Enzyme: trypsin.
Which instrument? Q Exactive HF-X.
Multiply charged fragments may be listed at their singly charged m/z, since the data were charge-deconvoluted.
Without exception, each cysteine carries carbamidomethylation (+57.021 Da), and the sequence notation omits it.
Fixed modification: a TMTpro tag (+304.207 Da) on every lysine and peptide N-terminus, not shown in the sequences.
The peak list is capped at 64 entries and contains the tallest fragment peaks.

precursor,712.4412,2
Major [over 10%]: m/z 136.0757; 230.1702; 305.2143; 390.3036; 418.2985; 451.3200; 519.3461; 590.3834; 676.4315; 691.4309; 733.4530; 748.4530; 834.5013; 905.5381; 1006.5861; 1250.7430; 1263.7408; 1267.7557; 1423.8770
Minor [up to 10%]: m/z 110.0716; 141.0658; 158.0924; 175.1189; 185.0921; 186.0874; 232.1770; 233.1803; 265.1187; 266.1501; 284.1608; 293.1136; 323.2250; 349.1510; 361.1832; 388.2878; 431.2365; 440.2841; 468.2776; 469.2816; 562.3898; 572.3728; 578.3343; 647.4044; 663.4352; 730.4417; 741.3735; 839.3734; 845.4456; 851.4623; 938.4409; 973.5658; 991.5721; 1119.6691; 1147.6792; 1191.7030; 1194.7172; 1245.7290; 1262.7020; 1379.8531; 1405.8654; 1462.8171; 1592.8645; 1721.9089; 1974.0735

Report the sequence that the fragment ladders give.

For precursor m/z 712.4412 and charge 2+: neutral mass 1422.868 Da.

With water plus a proton (19.018) as the starting point, the y ladder from the C-terminus reads:
y1 451.3200: +432.3022 = K(+304.21)
y3 676.4315: +225.1115 = maybe P + Q; order not shown
y4 733.4530: +57.0215 = G
y5 834.5013: +101.0483 = T
y6 905.5381: +71.0368 = A
y7 1006.5861: +101.0480 = T
How far from the last y ion to MH+? 417.29 = L/I with the terminal +304.21

b ions in order from the N-terminus, measured from a proton (1.007):
b1 418.2985: +417.2912 = L/I with the terminal +304.21
b2 519.3461: +101.0476 = T
b3 590.3834: +71.0373 = A
b4 691.4309: +101.0475 = T
b5 748.4530: +57.0221 = G
b7 973.5658: +225.1128 = maybe P + Q; order not shown
Delta mass, final b ion to full peptide (MH+ minus water): 432.30 = K(+304.21)

What the steps support is LTATG[225.1128 Da]K; they leave the rest open. I and L are not distinguished.

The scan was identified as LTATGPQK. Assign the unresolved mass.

The gap of 225.1128 is PQ, calculated 225.111.
Whole peptide: calculated 1422.869 Da, measured 1422.868.

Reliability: secure
Assignments: 305.2143 = cleaved tag; 390.3036 = a1; 418.2985 = b1; 451.3200 = y1; 519.3461 = b2; 562.3898 = a3; 572.3728 = b3-H2O; 590.3834 = b3; 663.4352 = a4; 676.4315 = y3; 691.4309 = b4; 730.4417 = b5-H2O; 733.4530 = y4; 748.4530 = b5; 834.5013 = y5; 905.5381 = y6; 973.5658 = b7; 1006.5861 = y7; 1423.8770 = p